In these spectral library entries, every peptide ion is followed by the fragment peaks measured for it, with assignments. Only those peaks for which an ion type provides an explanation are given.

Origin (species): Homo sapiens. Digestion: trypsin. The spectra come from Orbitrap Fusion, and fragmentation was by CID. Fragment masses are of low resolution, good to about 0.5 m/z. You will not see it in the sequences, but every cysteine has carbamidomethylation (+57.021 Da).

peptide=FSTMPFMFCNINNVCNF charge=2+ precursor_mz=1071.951
#1 440.17	32 <y3>
#2 449.23	19 <b4-H2O>
#3 711.24	21 <b6>
#4 767.32	45 <y6>
#5 842.28	46 <b7>
#6 843.31	30 <b7 iso1>
#7 971.37	42 <b8-H2O>
#8 989.49	34 <b8>
#9 994.26	25 <y8>
#10 1062.96	29 <p-H2O++>
#11 1149.36	21 <b9>
#12 1154.45	53 <y9>
#13 1155.42	46 <y9 iso1>
#14 1301.44	100 <y10>
#15 1302.45	66 <y10 iso1>
#16 1376.42	70 <b11>
#17 1377.56	37 <b11 iso1>
#18 1432.55	43 <y11>
#19 1433.60	32 <y11 iso1>
#20 1490.64	20 <b12>
#21 1676.65	72 <y13>
#22 1677.67	69 <y13 iso1>
#23 1703.62	78 <b14>
#24 1704.76	83 <b14 iso1>
#25 1863.68	19 <b15>
Certainty: near certain